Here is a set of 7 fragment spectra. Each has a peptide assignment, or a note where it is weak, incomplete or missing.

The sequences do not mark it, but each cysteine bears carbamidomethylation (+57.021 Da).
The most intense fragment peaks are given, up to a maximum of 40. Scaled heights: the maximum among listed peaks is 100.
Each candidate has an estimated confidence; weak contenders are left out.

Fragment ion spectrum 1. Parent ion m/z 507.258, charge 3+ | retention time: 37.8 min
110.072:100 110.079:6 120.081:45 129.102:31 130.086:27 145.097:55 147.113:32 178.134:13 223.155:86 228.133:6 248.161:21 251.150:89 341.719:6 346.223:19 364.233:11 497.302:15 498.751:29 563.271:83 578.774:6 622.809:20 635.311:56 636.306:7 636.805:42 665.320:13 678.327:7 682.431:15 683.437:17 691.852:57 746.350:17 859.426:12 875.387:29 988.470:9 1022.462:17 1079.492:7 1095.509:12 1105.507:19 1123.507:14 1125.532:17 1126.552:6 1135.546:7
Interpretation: HLLTMREDEFTK 99%
Formula: C66H106N18O21S
Peak annotations: 110.07 (immonium H), 251.15 (b2), 223.16 (a2), 563.27 (b9(2+)), 691.85 (y11(2+)), 635.31 (y10(2+)), 120.08 (immonium F), 636.81 (b10(2+)), 147.11 (y1), 129.10 (y1-H2O), 498.75 (b8(2+)), 130.09 (y1-NH3), 248.16 (y2), 346.22 (b3-H2O), 1125.53 (b9), 364.23 (b3), 678.33 (b11-H2O(2+)), 578.77 (y9(2+))

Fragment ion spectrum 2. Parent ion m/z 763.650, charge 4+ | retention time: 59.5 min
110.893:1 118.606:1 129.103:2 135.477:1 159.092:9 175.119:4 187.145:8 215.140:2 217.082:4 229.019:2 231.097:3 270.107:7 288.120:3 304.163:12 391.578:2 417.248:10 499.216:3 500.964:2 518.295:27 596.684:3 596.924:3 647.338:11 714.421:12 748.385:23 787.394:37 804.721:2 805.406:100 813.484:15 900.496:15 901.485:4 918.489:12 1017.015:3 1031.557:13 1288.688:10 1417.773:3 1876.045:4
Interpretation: TERTIIVSMWAKISTQ[Deamidated]ADTIGTETLER 70% / TERTIIVSMWAKISTQADTIGTETLER picked at isotope +1 30%
The extra dalton could be deamidation or an isotope peak.
Peak annotations (best match): 805.41 (y7), 787.39 (y7-H2O), 518.30 (y4), 748.39 (y6), 813.48 (b7), 1031.56 (b9), 304.16 (y2), 918.49 (y8), 714.42 (b6), 647.34 (y5), 417.25 (y3), 159.09 (immonium W), 187.15 (internal TI-CO), 270.11 (internal ADT-H2O), 217.08 (internal DT), 175.12 (y1), 231.10 (b2), 1017.02 (b18(2+)), 288.12 (internal ADT), 215.14 (internal TI)

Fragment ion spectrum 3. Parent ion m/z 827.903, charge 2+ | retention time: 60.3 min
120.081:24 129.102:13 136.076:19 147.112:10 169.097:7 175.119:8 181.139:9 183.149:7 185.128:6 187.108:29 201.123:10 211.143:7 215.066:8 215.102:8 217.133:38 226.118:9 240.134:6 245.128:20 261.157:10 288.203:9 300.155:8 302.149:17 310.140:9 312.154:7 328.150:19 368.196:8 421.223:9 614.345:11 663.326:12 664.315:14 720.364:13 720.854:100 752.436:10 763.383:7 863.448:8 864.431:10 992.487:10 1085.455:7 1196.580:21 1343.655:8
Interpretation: DVPFGFQTVTSDVN[Deamidated]K 95%
Formula: C74H111N17O26
Peak annotations: 720.85 (y13(2+)), 217.13 (internal PF-CO), 187.11 (a2), 120.08 (immonium F), 1196.58 (y11), 245.13 (internal PF), 302.15 (internal PFG), 664.32 (y6), 129.10 (y1-H2O), 201.12 (internal TV), 864.43 (y8), 992.49 (y9), 147.11 (y1), 1343.66 (y12), 215.10 (b2), 312.15 (b3), 763.38 (y7)

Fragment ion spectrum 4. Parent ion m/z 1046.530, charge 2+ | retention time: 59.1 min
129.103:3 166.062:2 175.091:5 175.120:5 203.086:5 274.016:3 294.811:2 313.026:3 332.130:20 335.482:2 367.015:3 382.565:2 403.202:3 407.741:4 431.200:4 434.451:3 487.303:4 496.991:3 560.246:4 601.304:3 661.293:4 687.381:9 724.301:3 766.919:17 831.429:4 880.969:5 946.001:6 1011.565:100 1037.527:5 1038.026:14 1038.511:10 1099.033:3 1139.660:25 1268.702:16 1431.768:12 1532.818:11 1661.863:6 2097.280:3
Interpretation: AMEVETYEKPQVAEALQR 99%
Formula: C90H146N24O31S
Peak annotations: 1011.57 (y9), 1139.66 (y10), 332.13 (b3), 766.92 (y13(2+)), 1268.70 (y11), 1038.03 (p-NH3(2+)), 1431.77 (y12), 1532.82 (y13), 687.38 (y6), 1661.86 (y14), 175.09 (a2), 175.12 (y1), 1037.53 (p-H2O(2+)), 880.97 (y15(2+)), 203.09 (b2), 487.30 (y4), 560.25 (b5), 431.20 (b4), 661.29 (b6), 831.43 (y14(2+)), 403.20 (a4)

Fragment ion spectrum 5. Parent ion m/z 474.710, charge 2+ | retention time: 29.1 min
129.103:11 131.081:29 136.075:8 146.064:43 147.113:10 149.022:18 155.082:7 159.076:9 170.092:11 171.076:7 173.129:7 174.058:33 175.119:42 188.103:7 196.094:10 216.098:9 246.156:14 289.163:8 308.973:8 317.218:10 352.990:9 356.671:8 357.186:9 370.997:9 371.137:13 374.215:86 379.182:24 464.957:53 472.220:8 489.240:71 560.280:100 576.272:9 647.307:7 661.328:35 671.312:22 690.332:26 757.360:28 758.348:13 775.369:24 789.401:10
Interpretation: [Acetyl]-MNTADQAR 90%
Formula: C36H61N13O15S
Peak annotations: 560.28 (y5), 374.22 (y3), 489.24 (y4), 146.06 (a1), 175.12 (y1), 661.33 (y6), 174.06 (b1), 757.36 (y7-H2O), 775.37 (y7), 379.18 (y7-H2O(2+)), 246.16 (y2), 758.35 (y7-NH3), 371.14 (b3-H2O), 216.10 (internal NT), 357.19 (y3-NH3), 472.22 (y4-NH3), 188.10 (internal NT-CO)

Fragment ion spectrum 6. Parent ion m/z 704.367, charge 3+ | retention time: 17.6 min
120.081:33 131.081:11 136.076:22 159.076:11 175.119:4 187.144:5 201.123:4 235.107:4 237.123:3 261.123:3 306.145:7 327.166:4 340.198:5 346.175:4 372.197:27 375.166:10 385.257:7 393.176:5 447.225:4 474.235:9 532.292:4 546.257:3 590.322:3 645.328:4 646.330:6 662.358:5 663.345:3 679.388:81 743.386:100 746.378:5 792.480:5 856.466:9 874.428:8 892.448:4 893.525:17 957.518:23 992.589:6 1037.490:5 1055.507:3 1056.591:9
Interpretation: SAFSVGLETYVTIPNM[Oxidation]PIR 99%
Formula: C95H151N23O29S
Peak annotations: 743.39 (y6), 679.39 (y6-CH4SO), 120.08 (immonium F), 372.20 (y6(2+)), 957.52 (y8), 136.08 (immonium Y), 893.53 (y8-CH4SO), 131.08 (a2), 159.08 (b2), 375.17 (b4-H2O), 856.47 (y7), 474.24 (b5-H2O), 1056.59 (y9), 874.43 (b9-H2O), 306.15 (b3), 385.26 (y3), 992.59 (y9-CH4SO), 646.33 (y5), 662.36 (b7), 393.18 (b4), 1037.49 (b10-H2O), 340.20 (y6-CH4SO(2+)), 175.12 (y1), 892.45 (b9), 235.11 (internal FS), 532.29 (y4), 201.12 (internal VT), 1055.51 (b10)

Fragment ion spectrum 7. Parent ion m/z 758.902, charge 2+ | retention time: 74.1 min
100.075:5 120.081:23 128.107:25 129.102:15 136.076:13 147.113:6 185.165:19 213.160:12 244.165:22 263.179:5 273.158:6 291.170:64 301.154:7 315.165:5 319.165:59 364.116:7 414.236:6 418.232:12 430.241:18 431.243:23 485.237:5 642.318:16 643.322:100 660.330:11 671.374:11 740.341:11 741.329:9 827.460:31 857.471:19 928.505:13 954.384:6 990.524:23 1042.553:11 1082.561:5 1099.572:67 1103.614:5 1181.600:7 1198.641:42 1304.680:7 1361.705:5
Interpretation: [Acetyl]-IYVGNASVAQDIPK 99%
Formula: C68H109N17O22
Peak annotations: 1099.57 (y11), 291.17 (a2), 319.17 (b2), 1198.64 (y12), 128.11 (a1), 244.17 (y2), 857.47 (y8), 642.32 (b6-H2O), 129.10 (y1-H2O), 928.51 (y9), 136.08 (immonium Y), 418.23 (b3), 1042.55 (y10), 660.33 (b6), 671.37 (y6), 301.15 (b2-H2O), 147.11 (y1), 1361.71 (y13)

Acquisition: The sample derives from Homo sapiens. The protease used was trypsin. Ions fragmented via HCD.